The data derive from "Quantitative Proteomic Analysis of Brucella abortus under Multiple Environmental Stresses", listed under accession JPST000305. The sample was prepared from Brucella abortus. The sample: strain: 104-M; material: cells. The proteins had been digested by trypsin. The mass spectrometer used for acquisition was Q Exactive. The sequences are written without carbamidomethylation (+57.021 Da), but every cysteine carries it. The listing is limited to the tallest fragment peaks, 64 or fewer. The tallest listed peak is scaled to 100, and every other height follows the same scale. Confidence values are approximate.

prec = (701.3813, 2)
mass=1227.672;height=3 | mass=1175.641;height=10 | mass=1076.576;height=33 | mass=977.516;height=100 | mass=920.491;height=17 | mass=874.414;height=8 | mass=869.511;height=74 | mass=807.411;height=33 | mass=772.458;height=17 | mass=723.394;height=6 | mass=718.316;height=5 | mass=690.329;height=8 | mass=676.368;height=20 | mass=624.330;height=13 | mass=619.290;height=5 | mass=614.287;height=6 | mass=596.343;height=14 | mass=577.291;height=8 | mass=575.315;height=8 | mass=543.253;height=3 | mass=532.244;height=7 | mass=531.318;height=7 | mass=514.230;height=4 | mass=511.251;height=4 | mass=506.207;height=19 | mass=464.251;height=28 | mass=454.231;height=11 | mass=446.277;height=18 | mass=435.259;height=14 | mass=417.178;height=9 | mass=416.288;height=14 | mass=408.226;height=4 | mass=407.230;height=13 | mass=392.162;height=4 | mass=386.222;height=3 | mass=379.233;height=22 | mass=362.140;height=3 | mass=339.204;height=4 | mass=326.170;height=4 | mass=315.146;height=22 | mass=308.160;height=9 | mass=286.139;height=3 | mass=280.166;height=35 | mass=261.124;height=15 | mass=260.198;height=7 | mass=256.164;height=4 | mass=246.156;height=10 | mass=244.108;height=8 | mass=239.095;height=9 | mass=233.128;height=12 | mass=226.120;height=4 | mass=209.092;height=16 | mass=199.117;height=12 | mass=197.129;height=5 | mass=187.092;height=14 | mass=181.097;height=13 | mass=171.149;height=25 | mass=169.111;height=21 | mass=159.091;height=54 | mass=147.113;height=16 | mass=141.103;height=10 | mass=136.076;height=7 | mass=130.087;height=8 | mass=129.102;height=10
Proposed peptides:
1) EPVVGLMTEWLK, probability 0.99
Modifications: none
Bonds covered: 10 of 11
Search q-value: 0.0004
Neutral mass: 1400.748 Da
Order not shown by the fragments: E1-P2
Ion assignments:
mass=1227.672;height=3 none | mass=1175.641;height=10 y10 | mass=1076.576;height=33 y9 | mass=977.516;height=100 y8 | mass=920.491;height=17 y7 | mass=874.414;height=8 none | mass=869.511;height=74 none | mass=807.411;height=33 y6 | mass=772.458;height=17 none | mass=723.394;height=6 none | mass=718.316;height=5 none | mass=690.329;height=8 none | mass=676.368;height=20 y5 | mass=624.330;height=13 none | mass=619.290;height=5 none | mass=614.287;height=6 none | mass=596.343;height=14 none | mass=577.291;height=8 none | mass=575.315;height=8 y4 | mass=543.253;height=3 none | mass=532.244;height=7 none | mass=531.318;height=7 none | mass=514.230;height=4 none | mass=511.251;height=4 none | mass=506.207;height=19 none | mass=464.251;height=28 b5-H2O | mass=454.231;height=11 none | mass=446.277;height=18 y3 | mass=435.259;height=14 none | mass=417.178;height=9 int TEW | mass=416.288;height=14 none | mass=408.226;height=4 none | mass=407.230;height=13 b4-H2O | mass=392.162;height=4 none | mass=386.222;height=3 none | mass=379.233;height=22 none | mass=362.140;height=3 int MTE | mass=339.204;height=4 none | mass=326.170;height=4 b3 | mass=315.146;height=22 none | mass=308.160;height=9 b3-H2O | mass=286.139;height=3 none | mass=280.166;height=35 none | mass=261.124;height=15 none | mass=260.198;height=7 y2 | mass=256.164;height=4 int VVG | mass=246.156;height=10 none | mass=244.108;height=8 none | mass=239.095;height=9 none | mass=233.128;height=12 none | mass=226.120;height=4 none | mass=209.092;height=16 b2-H2O | mass=199.117;height=12 none | mass=197.129;height=5 int PV | mass=187.092;height=14 none | mass=181.097;height=13 none | mass=171.149;height=25 none | mass=169.111;height=21 none | mass=159.091;height=54 W immonium | mass=147.113;height=16 y1 | mass=141.103;height=10 none | mass=136.076;height=7 none | mass=130.087;height=8 y1-NH3 | mass=129.102;height=10 y1-H2O
Likely also present: AGWVEAPYMNLPAGLDGIVK, 3+, precursor 701.03. Ions: b3 315.146, y4 416.288, y5 531.318, b5 543.253, y8 772.458, y9 869.511, b8 874.414, y12 1227.672